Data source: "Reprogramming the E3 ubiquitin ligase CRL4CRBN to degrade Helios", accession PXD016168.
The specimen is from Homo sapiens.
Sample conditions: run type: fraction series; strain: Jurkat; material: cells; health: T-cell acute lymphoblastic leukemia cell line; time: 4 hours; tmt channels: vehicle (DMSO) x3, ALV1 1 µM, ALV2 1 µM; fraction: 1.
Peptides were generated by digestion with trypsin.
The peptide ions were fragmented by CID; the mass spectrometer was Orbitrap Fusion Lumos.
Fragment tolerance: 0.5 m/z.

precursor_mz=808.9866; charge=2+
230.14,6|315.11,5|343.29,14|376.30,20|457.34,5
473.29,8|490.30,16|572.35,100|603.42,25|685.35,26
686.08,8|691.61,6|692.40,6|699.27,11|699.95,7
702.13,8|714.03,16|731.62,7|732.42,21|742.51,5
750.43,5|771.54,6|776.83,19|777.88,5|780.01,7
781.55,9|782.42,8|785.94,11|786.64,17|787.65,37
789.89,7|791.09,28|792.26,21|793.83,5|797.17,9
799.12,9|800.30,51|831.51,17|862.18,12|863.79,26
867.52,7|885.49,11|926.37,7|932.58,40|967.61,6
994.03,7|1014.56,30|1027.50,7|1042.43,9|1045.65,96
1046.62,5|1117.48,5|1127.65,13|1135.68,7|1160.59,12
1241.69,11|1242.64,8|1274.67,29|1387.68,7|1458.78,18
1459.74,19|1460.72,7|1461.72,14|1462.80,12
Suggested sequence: [TMT6plex]-INDITVEINK[TMT6plex] (0.99)
PTMs: a TMT 6/10/11-plex tag on the N-terminus and a TMT 6/10/11-plex tag on K10
Calculated mass: 1615.9551 Da
Bond coverage: 9 of 9
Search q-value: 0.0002
Peak labels: 376.30: y1; 490.30: y2; 603.42: y3; 732.42: y4; 831.51: y5; 932.58: y6; 1045.65: y7; 1160.59: y8; 1274.67: y9; 343.29: b1; 457.34: b2; 572.35: b3; 685.35: b4; 885.49: b6; 1014.56: b7; 1127.65: b8; 1241.69: b9; 473.29: y2-NH3; 1027.50: y7-H2O; 867.52: b6-H2O; 800.30: p-H2O^2; 1046.62: y7 13C; 1242.64: b9 13C